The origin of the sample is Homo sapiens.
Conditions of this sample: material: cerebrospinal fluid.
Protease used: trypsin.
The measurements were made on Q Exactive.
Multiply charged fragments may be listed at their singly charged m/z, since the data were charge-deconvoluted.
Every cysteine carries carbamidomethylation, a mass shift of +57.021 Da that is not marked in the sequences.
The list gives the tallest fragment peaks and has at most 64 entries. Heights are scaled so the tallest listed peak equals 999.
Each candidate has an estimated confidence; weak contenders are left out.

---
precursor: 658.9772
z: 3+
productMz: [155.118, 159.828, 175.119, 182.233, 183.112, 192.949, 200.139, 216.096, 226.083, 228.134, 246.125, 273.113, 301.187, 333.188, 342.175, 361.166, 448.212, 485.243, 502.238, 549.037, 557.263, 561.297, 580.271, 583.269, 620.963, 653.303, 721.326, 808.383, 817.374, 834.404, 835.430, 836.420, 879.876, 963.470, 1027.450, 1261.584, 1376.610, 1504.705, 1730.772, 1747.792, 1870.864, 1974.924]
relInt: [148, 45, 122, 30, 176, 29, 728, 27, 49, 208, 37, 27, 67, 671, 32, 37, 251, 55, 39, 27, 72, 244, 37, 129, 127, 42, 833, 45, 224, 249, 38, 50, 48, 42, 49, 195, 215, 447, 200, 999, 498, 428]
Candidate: NLNEKDYELLCLDGTR and a sodium ion in place of a proton (+21.982 Da), position not fixed by the fragments
Estimated confidence: 90%
Source protein: Serotransferrin (TF, P02787)
Position in protein: 572-587
Observed mass: 1973.910 Da
Annotation: y1 = 175.119; a2 = 200.139; y4-NH3++ = 216.096; b2 = 228.134; y3 = 333.188; b3 = 342.175; y6++ = 361.166; y4 = 448.212; y5 = 561.297; y14+++ = 583.269; y15+++ = 620.963; precursor-NH3+++ = 653.303; y6 = 721.326; y13-H2O++ = 808.383; y13++ = 817.374; y7 = 834.404; y10 = 1261.584; y11 = 1376.610; y12 = 1504.705; y14-NH3 = 1730.772; y14 = 1747.792; precursor = 1974.924